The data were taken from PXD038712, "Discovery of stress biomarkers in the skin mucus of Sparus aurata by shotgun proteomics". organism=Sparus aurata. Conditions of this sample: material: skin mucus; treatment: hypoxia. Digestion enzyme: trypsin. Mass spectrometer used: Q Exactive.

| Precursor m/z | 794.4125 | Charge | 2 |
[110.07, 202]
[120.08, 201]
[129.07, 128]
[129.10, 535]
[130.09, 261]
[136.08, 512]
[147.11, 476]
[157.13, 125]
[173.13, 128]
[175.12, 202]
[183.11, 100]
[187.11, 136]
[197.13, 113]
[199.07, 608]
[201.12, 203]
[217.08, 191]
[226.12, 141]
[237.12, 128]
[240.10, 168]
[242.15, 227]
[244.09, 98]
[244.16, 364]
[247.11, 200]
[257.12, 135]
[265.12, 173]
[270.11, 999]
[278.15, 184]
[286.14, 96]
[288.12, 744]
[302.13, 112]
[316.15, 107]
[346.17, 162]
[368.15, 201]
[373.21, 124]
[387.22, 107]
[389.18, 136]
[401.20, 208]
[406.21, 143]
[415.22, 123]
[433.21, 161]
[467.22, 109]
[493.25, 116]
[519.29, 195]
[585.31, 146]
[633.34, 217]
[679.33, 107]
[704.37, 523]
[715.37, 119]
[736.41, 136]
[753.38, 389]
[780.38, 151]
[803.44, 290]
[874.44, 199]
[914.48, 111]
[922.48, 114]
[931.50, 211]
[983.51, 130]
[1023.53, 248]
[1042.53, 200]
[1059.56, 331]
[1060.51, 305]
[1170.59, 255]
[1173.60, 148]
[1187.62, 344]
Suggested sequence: DTAIQQQVANLQMK (confident, 99%)
Mods: none; Molecular formula: C66H114N20O23S; Calculated monoisotopic mass: 1586.8086 Da; Error: +1.1 ppm; Bonds covered: 12 of 13; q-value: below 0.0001; Protein: Cytoplasmic dynein 1 heavy chain 1 (DYNC1H1, A0A671V6I0); Residues: 1227-1240; Precursor neutral mass: 1586.810 Da; Order taken from the database: D1-T2
Fragment ions:
129.10	y1-18
130.09	y1-17
147.11	y1
199.07	b2-18
217.08	b2
242.15	int(IQ)
257.12	int(QQ)
270.11	b3-18
278.15	y2
288.12	b3
373.21	a4
389.18	y3-17
401.20	b4
406.21	y3
519.29	y4
633.34	y5
704.37	y6
803.44	y7
914.48	y8-17
931.50	y8
1042.53	y9-17
1059.56	y9
1170.59	y10-17
1187.62	y10